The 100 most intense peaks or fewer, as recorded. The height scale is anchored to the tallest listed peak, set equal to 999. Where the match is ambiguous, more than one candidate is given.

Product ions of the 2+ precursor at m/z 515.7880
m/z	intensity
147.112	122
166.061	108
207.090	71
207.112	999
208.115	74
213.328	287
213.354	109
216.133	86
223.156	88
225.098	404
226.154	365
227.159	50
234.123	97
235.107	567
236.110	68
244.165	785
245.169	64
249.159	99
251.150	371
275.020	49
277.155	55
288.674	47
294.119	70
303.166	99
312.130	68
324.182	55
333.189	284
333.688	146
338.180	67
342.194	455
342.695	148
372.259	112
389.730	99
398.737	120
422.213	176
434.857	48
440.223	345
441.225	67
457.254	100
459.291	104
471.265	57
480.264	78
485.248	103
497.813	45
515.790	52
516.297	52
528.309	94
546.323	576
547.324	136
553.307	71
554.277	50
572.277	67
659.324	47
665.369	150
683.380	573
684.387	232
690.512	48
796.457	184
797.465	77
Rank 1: AYIHSSKPK (99%)
Modified residues: none | Monoisotopic mass: 1029.5607 Da | Precursor error: +0.7 ppm | Matched intensity: 87% | Backbone bonds with an ion: 8 of 8 | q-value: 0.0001 | Protein's organism: Homo sapiens | Observed mass: 1029.561 Da
Peak annotations:
- y1, 147.112
- a2, 207.112
- a2 isotope, 208.115
- internal SK, 216.133
- internal IH-CO, 223.156
- internal HS, 225.098
- y2-H2O, 226.154
- y2-H2O isotope, 227.159
- b4-H2O++, 234.123
- b2, 235.107
- b2 isotope, 236.110
- y2, 244.165
- y2 isotope, 245.169
- internal YI-CO, 249.159
- internal IH, 251.150
- internal YI, 277.155
- internal HSS-H2O, 294.119
- internal SSK, 303.166
- internal HSS, 312.130
- y6-H2O++, 333.189
- y6-H2O++ isotope, 333.688
- internal IHS, 338.180
- y6++, 342.194
- y6++ isotope, 342.695
- y3, 372.259
- y7-H2O++, 389.730
- y7++, 398.737
- internal HSSK, 440.223
- internal HSSK isotope, 441.225
- a4, 457.254
- y4, 459.291
- y8-H2O++, 471.265
- y8++, 480.264
- b4, 485.248
- y5-H2O, 528.309
- y5, 546.323
- y5 isotope, 547.324
- b5, 572.277
- y6-H2O, 665.369
- y6, 683.380
- y6 isotope, 684.387
- y7, 796.457
- y7 isotope, 797.465

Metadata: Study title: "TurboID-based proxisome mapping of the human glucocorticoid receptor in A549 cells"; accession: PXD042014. Source species: Homo sapiens. Protease: trypsin. For these measurements the instrument was Q Exactive HF and fragmentation was done by HCD.